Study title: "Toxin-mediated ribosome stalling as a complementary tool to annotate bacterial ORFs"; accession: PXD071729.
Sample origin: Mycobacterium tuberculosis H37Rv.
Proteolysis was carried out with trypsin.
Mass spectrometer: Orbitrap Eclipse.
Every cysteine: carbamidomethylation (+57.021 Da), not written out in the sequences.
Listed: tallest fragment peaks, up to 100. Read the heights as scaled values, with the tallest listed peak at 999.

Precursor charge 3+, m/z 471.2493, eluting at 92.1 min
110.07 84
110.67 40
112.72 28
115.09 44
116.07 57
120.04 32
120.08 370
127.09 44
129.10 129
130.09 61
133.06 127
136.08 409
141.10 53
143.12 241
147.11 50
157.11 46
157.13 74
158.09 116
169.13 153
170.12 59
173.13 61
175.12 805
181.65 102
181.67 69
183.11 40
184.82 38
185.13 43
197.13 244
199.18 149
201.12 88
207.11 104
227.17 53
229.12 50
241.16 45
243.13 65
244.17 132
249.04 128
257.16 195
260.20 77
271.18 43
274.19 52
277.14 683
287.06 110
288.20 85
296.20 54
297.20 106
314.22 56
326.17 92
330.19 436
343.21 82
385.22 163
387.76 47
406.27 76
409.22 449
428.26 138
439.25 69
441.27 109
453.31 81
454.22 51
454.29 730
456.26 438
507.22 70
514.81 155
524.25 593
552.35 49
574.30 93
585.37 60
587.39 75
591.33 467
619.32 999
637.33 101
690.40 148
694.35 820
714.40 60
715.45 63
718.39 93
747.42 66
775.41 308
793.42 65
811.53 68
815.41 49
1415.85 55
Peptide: RVEAYVGLDSFR (confident, 99%)
Modified residues: none
Molecular formula: C63H98N18O19
Theoretical neutral mass: 1410.7256 Da
Precursor error: +0.4 ppm
Backbone bonds with an ion: 8 of 11
From protein: Alanine--tRNA ligase (alaS, P9WFW7)
Location: 715-726
Organism: Mycobacterium tuberculosis
Order not fixed by the main ion series: R1-E3, S10-F11
What each peak is: {"y1": 175.12, "y3": 409.22, "y4": 524.25, "y5": 637.33, "y6": 694.35, "y7": 793.42, "b3": 385.22, "b4": 456.26, "b5": 619.32, "b6": 718.39, "b7": 775.41, "y1-18": 157.11, "y1-17": 158.09, "y4-17": 507.22, "b2-17^2+": 120.08, "a4": 428.26, "a5": 591.33, "a6": 690.40, "a7": 747.42, "int. VE-28": 201.12, "int. VE": 229.12, "Imm-Y": 136.08}